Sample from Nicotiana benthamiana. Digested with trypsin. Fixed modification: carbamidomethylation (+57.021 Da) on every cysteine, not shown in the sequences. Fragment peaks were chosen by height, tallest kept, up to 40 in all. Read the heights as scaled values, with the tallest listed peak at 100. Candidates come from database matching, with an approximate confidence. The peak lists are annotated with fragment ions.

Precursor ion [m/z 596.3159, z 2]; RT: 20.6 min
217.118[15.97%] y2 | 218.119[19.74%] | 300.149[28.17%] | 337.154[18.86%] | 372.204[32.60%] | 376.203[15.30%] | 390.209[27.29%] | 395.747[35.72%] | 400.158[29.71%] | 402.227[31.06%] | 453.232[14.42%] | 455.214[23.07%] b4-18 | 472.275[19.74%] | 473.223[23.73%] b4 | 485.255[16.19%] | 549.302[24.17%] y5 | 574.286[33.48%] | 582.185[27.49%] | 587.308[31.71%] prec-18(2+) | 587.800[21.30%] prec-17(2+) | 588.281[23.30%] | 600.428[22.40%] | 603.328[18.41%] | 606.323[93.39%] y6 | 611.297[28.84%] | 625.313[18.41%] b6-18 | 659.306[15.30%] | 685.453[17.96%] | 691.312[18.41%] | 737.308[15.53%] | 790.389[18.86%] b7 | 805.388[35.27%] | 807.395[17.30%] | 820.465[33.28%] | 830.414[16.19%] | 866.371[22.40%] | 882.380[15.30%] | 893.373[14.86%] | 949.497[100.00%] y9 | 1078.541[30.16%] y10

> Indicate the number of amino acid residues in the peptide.
Residues: 11.

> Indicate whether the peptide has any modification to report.
Nope.

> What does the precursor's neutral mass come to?
1190.617 Da. Working: subtract the proton mass 1.00728 from the m/z, then multiply by 2.

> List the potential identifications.
IEETIGFGKPT (99%)

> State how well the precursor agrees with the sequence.
The error is -0.9 ppm, given a calculated m/z of 596.3164.

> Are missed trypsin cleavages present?
No, none.

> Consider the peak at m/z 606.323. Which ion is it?
The m/z 606.323 peak is y6, meaning the last 6 residues (GFGKPT), charge 1+.

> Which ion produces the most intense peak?
m/z 949.497 is assigned as y9, that is, the last 9 residues (ETIGFGKPT), charge 1+.